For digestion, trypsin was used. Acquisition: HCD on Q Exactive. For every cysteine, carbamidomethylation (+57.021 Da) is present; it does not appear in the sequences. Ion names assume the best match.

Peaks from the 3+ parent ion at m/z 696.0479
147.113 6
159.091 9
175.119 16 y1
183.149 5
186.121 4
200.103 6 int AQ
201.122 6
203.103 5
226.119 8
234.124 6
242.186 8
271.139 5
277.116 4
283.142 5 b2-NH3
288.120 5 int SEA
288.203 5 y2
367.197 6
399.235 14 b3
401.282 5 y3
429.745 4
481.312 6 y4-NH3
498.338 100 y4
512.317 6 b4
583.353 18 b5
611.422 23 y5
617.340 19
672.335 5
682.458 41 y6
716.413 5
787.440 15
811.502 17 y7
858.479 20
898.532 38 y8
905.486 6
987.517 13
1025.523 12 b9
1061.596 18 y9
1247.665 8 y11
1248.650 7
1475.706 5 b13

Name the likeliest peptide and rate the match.
GK[+114.0429]VLAQQGEYSEAIPILR (0.99)

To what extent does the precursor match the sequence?
From the calculated m/z, 696.0479, an error of 0.0 ppm follows.

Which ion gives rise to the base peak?
The ion observed at m/z 498.338 is y4. It represents the last 4 residues (PILR), charge 1+.

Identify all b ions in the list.
b3, b4, b5, b9 and b13.

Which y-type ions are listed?
y1, y2, y3, y4, y5, y6, y7, y8, y9 and y11.